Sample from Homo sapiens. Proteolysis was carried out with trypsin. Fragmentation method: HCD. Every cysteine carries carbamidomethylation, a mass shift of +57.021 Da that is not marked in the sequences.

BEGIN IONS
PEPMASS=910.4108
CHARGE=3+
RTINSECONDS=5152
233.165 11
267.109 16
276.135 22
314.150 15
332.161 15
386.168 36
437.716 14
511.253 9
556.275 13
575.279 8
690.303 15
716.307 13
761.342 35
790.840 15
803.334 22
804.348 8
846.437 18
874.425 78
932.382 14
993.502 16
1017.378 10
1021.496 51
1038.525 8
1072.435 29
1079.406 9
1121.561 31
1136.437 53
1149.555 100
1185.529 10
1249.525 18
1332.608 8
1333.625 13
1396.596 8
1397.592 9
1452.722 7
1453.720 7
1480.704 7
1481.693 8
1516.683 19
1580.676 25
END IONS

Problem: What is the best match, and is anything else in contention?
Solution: FRCPEALFQPSFLGM(ox)ESCGIHET
Estimated probability: 99%
Could also be: none found

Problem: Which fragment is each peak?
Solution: 386.168 = y3, 556.275 = y5, 716.307 = y6, 803.334 = y7, 932.382 = y8, 1079.406 = y9, 1136.437 = y10, 1249.525 = y11, 1396.596 = y12, 1580.676 = y14, 790.840 = y14²⁺, 690.303 = b5, 761.342 = b6, 874.425 = b7, 437.716 = b7²⁺, 1021.496 = b8, 511.253 = b8²⁺, 1149.555 = b9, 575.279 = b9²⁺, 1333.625 = b11, 1480.704 = b12, 1072.435 = y10-CH4SO, 1185.529 = y11-CH4SO, 1516.683 = y14-CH4SO, 993.502 = a8, 1121.561 = a9, 1452.722 = a12, 267.109 = internal HE, 276.135 = internal FQ, 314.150 = internal PSF-H2O, 332.161 = internal PSF, 1397.592 = y12 M+1, 1453.720 = a12 M+1

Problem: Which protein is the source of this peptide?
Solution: Actin, cytoplasmic 2 (ACTG1, P63261), residues 255 to 277 (not unique: other genes encoding it, 1).